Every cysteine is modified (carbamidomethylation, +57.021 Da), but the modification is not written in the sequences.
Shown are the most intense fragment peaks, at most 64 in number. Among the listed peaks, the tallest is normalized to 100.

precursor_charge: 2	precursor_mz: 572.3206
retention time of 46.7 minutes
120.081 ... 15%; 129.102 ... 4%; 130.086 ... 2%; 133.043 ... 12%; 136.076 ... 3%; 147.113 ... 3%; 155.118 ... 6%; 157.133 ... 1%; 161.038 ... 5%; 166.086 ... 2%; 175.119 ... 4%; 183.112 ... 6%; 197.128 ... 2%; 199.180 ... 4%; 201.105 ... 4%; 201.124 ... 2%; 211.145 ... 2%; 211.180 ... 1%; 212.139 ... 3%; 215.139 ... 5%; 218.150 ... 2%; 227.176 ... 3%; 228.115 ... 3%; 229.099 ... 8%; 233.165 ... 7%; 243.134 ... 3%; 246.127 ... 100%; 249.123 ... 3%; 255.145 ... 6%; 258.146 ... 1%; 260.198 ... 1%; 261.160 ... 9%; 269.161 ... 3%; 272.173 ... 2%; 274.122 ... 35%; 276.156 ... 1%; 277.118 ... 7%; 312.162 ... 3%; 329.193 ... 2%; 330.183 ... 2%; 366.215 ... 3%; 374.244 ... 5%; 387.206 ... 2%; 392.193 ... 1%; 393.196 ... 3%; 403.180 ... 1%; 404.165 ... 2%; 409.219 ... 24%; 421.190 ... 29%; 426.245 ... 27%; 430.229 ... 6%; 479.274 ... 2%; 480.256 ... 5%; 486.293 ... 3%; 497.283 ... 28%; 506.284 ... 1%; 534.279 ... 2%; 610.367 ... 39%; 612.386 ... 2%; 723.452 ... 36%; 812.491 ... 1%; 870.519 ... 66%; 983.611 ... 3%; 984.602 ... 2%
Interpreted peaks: 175.12: y1 +R; 272.17: y2 +P; 329.19: y3 +G; 426.25: y4 +P; 497.28: y5 +A; 610.37: y6 +L; 723.45: y7 +L; 870.52: y8 +F; 983.61: y9 +L; 274.12: b2 +CL; 421.19: b3 +F; 534.28: b4 +L; 255.15: y2-NH3; 409.22: y4-NH3; 480.26: y5-NH3; 403.18: b3-H2O; 133.04: a1; 246.13: a2; 393.20: a3; 199.18: int. LL-CO; 227.18: int. LL; 233.17: int. LF-CO; 261.16: int. LF; 374.24: int. LFL; 120.08: imm. F
Likeliest peptide: CLFLLAPGPR
Estimated probability: 0.99
PTMs: only the fixed ones; Theoretical neutral mass: 1142.6270 Da; Error: -0.3 ppm; Intensity explained: 81%; Bond coverage: 9 of 9; Residues whose order the peaks leave open: none

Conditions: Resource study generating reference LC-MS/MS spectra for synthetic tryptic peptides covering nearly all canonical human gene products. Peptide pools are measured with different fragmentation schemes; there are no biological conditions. Frag. method: HCD. The sample consists of synthetic peptides.